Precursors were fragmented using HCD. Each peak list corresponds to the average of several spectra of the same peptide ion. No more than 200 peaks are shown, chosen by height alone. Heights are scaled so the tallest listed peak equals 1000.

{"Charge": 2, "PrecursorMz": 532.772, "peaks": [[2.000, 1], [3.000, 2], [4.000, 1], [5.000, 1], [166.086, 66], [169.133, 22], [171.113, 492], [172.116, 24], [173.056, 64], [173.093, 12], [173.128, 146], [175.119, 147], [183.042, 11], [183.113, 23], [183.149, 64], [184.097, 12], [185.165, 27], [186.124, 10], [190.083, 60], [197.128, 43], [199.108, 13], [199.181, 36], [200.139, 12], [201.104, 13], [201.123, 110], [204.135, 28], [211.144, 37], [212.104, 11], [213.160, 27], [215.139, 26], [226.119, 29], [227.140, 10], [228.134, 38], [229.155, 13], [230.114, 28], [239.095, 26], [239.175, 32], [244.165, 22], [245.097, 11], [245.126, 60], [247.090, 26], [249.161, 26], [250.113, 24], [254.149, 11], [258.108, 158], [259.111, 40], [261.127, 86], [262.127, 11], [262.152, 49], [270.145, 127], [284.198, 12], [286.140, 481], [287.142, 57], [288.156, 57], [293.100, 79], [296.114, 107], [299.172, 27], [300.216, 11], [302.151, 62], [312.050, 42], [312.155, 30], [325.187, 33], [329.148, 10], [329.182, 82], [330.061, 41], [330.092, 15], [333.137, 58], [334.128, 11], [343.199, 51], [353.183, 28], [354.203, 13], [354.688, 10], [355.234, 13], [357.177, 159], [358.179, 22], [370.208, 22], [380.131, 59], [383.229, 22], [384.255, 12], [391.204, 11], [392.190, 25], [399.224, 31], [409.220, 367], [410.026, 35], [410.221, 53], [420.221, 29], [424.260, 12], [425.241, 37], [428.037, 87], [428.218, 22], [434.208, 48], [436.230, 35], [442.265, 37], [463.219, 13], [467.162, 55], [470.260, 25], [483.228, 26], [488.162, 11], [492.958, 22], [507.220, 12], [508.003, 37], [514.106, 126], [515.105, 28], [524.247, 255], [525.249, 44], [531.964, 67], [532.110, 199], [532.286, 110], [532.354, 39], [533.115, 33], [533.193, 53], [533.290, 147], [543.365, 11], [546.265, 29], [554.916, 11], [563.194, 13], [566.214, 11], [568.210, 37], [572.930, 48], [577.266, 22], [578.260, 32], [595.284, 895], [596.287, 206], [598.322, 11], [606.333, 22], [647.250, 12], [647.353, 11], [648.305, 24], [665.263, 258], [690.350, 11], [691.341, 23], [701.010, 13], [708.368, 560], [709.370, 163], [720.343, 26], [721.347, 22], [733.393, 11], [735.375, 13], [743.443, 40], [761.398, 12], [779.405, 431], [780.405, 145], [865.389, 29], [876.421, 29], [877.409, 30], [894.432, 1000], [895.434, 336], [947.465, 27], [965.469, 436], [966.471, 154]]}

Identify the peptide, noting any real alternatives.
VADALADFSR (firm, 99%)

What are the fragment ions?
894.43 (y8), 595.28 (y5), 708.37 (y6), 171.11 (b2), 286.14 (b3), 965.47 (y9), 779.41 (y7), 409.22 (y3), 895.43 (y8 iso1), 524.25 (y4), 596.29 (y5 iso1), 709.37 (y6 iso1), 357.18 (b4), 258.11 (int. ADA), 966.47 (y9 iso1), 175.12 (y1), 780.41 (y7 iso1), 329.18 (a4), 245.13 (y2-NH3), 287.14 (b3 iso1), 410.22 (y3 iso1), 262.15 (y2), 525.25 (y4 iso1), 259.11 (int. ADA iso1), 442.27 (a5), 578.26 (y5-NH3), 877.41 (y8-NH3), 876.42 (y8-H2O), 947.47 (y9-H2O), 392.19 (y3-NH3), 470.26 (b5), 172.12 (b2 iso1), 691.34 (y6-NH3), 358.18 (b4 iso1), 507.22 (y4-NH3), 761.40 (y7-H2O), 391.20 (y3-H2O), 354.69 (y6++)

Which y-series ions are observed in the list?
y1, y2, y3, y4, y5, y6, y7, y8 and y9.